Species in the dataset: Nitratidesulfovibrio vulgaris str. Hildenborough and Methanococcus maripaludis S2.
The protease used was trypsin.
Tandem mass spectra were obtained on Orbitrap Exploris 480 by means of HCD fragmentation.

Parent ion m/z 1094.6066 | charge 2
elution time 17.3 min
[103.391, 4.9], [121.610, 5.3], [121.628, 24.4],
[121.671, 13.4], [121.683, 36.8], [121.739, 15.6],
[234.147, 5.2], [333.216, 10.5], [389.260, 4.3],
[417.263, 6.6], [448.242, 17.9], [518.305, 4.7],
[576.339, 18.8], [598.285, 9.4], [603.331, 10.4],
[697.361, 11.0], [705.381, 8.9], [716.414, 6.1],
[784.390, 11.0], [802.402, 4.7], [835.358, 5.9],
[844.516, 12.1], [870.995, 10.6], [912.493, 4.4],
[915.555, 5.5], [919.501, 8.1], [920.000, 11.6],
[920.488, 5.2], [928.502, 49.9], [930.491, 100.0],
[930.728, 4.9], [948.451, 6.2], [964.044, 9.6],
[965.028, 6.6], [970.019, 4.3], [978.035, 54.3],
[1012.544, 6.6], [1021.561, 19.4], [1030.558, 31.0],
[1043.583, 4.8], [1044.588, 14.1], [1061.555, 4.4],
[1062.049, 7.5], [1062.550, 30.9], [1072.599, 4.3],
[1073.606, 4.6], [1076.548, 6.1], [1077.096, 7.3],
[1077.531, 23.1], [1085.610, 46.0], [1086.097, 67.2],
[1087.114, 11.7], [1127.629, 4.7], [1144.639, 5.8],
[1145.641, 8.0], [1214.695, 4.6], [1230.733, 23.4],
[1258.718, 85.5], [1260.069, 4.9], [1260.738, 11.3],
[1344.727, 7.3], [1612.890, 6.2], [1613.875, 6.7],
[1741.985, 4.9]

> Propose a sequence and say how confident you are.
FLRGELKAETIPQEKDVSK [0.99]

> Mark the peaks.
y2 at 234.147; y3 at 333.216; y4 at 448.242; y5 at 576.339; y6 at 705.381; y8 at 930.491; y9 at 1043.583; y10 at 1144.639; y12 at 1344.727; b3 at 417.263; b5 at 603.331; b6 at 716.414; b7 at 844.516; b8 at 915.555; b9 at 1044.588; b10 at 1145.641; b11 at 1258.718; b14 at 1612.890; b15²⁺ at 870.995; b16²⁺ at 928.502; b17²⁺ at 978.035; b18²⁺ at 1021.561; y8-H2O at 912.493; b10-H2O at 1127.629; b16-H2O²⁺ at 919.501; b16-NH3²⁺ at 920.000; b18-H2O²⁺ at 1012.544; a3 at 389.260; a11 at 1230.733; parent-H2O²⁺ at 1085.610; parent-NH3²⁺ at 1086.097; internal-PQEKD at 598.285; internal-PQEKDV at 697.361